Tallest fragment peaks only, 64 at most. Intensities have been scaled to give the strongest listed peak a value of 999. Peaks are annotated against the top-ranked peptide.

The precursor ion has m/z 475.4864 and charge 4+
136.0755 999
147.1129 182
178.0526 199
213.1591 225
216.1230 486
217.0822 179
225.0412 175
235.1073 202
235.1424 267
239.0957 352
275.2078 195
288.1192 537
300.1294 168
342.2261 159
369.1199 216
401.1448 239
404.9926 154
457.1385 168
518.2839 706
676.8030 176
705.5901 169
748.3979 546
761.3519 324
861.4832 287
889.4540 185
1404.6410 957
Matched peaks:
| m/z | ion |
|---|---|
| 147.11 | y1 |
| 275.21 | y2 |
| 518.28 | y9++ |
| 217.08 | b2 |
| 288.12 | b3 |
| 136.08 | Imm-Y |
Best candidate: SEAYAQDVAGVFRDDKK (90%)
Chemical formula: C82H127N23O29; Calculated monoisotopic mass: 1897.9170 Da; Precursor error: -0.3 ppm; Intensity explained: 33%; Protein: Protein involved in gliding motility SprE (SAMN05444388_101895, A0A1M5HKA0); Precursor neutral mass: 1897.916 Da; Order taken from the database: S1-E2, Y4-V8, A9-D15

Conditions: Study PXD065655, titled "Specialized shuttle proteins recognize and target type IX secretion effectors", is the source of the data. The specimen is from Flavobacterium johnsoniae. The sample: strain: CJ1827 (streptomycin-resistant derivative of ATCC 17061); material: cell lysate; medium: Casitone Yeast Extract (CYE); extract: anti-GFP co-immunoprecipitation after DSSO cross-linking. Peptides were produced with trypsin as the protease. The measurements were made on Q Exactive Plus. The software merged each recognised isotope cluster into one peak at charge 1.